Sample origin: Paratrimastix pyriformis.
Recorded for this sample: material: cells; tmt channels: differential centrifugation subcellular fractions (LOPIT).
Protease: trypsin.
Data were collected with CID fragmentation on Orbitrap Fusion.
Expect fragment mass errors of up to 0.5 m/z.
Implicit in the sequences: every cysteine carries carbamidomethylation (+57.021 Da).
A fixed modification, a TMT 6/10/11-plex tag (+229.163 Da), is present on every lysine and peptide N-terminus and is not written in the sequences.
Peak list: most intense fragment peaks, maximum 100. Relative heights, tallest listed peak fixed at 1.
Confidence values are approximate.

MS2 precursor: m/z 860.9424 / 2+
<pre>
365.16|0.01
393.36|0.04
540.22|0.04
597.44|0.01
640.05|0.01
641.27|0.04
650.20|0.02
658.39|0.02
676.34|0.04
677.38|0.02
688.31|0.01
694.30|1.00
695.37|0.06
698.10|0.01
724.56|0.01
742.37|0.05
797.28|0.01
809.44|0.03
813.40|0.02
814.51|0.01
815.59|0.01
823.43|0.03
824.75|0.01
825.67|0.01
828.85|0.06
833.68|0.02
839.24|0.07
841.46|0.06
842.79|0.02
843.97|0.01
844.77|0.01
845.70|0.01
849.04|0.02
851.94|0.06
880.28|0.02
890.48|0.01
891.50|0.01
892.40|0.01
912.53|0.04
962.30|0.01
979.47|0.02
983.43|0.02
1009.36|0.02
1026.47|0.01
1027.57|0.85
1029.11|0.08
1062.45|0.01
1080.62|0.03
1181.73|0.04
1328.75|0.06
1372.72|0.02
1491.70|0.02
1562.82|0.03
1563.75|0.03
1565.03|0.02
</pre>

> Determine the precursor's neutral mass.
Take the m/z, subtract 1.00728, multiply what remains by 2, and you get 1719.870 Da.

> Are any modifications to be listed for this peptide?
No, there is none to report.

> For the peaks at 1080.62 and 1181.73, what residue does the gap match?
Spacing 101.11 -> threonine (T), residue mass 101.05.

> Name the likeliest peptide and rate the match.
YFTTVADPTFSSR 99%

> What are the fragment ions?
694.30  y6
1027.57  b7
841.46  b5
695.37  y6 M+1
1328.75  y12
851.94  precursor-H2O 2+
742.37  b4
1181.73  y11
393.36  b1
540.22  b2
641.27  b3
912.53  b6
676.34  y6-H2O
823.43  b5-H2O
809.44  y7
1080.62  y10
1009.36  b7-H2O